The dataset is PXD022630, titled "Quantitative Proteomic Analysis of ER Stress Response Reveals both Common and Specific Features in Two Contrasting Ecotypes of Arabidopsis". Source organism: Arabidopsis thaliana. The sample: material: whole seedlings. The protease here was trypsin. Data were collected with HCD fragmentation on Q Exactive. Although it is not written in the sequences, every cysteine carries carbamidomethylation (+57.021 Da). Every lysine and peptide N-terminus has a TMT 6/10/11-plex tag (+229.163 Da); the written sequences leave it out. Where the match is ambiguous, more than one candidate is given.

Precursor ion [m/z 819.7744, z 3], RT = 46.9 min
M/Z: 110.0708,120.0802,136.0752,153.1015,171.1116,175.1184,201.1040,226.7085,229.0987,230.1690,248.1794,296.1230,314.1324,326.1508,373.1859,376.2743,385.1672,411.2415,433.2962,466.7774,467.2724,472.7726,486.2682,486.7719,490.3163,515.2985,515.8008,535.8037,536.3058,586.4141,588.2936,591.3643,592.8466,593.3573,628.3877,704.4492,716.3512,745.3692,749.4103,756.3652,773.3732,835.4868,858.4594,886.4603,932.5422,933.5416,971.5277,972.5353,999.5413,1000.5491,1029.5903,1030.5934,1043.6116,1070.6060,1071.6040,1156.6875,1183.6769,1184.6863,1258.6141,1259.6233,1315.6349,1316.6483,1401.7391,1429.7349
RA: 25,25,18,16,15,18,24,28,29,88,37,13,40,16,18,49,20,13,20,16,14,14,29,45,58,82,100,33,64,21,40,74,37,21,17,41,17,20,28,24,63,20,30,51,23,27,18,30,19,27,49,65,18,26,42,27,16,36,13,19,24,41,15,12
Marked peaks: whole tag at 230.1690, internal PPM at 326.1508, y1+ at 376.2743, y2+ at 433.2962, y7++ at 466.7774, y7++ M+1 at 467.2724, y3+ at 490.3163, y8++ at 515.2985, y8++ M+1 at 515.8008, b3+ at 588.2936, y4+ at 591.3643, y5+ at 704.4492, b4+ at 716.3512, a5+ at 745.3692, b5+ at 773.3732, y6+ at 835.4868, a6+ at 858.4594, b6+ at 886.4603, y7+ at 932.5422, y7+ M+1 at 933.5416, b7+ at 999.5413, y8+ at 1029.5903, b10+ at 1258.6141, b10+ M+1 at 1259.6233, b11+ at 1315.6349, y12+ at 1401.7391
Match: GWDQGILGSDGIPPMLTGGK
Confidence in the match: confident
Modified residues: only the fixed ones
Chemical formula: C104[13C]8H179N25[15N]2O32S
Theoretical neutral mass: 2456.3139 Da
Share of listed intensity explained: 49%
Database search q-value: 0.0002